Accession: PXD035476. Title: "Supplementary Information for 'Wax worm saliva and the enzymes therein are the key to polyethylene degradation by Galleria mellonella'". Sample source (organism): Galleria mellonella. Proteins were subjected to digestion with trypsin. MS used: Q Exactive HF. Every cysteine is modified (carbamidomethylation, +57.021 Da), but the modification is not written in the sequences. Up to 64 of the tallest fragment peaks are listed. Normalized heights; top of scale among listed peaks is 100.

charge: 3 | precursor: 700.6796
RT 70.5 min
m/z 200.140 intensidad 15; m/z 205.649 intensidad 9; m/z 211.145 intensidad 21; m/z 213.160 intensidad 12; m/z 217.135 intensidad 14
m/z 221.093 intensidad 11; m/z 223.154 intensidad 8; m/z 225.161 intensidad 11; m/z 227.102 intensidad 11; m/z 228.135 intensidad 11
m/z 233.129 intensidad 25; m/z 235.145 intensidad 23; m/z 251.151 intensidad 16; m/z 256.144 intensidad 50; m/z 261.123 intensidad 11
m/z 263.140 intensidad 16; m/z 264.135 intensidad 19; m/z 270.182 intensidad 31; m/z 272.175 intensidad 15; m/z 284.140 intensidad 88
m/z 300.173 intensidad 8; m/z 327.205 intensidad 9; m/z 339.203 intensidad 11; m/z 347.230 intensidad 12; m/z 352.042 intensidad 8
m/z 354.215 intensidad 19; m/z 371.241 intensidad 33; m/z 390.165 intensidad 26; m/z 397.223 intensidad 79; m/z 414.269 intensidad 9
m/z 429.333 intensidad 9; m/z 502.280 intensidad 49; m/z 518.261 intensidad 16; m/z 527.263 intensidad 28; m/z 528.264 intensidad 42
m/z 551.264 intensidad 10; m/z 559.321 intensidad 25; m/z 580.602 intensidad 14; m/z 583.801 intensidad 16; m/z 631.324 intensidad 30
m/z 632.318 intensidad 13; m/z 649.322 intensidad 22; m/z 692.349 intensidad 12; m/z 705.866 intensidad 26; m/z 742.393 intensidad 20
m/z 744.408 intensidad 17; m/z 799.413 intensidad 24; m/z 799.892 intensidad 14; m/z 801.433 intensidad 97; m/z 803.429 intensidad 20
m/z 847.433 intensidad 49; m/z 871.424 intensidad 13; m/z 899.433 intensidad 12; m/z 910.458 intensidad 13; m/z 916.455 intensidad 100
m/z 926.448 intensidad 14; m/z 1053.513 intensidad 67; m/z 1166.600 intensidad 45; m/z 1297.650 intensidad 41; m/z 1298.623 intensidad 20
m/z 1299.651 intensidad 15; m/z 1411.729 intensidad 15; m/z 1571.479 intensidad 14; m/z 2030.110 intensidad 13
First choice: GYWPWLMLHN(+0.98)GIEMPVR (99%)
Formula: C99H142N24O23S2
Backbone bonds with an ion: 12 of 16
Precursor neutral mass: 2099.017 Da
Order not shown by the fragments: G1-Y2, P4-W5, P15-R17
Assignments: 221.093 [b2], 223.154 [int. LH-CO], 251.151 [int. LH], 256.144 [int. WP-CO], 272.175 [int. WL-CO], 284.140 [int. WP], 300.173 [int. WL], 354.215 [y3-NH3], 371.241 [y3], 397.223 [int. PWL], 502.280 [y4], 518.261 [y9-H2O^2], 527.263 [y9^2], 528.264 [int. PWLM], 583.801 [y10^2], 631.324 [y5], 649.322 [y11^2], 705.866 [y12^2], 744.408 [y6], 801.433 [y7], 847.433 [y14^2], 899.433 [y8-NH3], 916.455 [y8], 1053.513 [y9], 1166.600 [y10], 1297.650 [y11]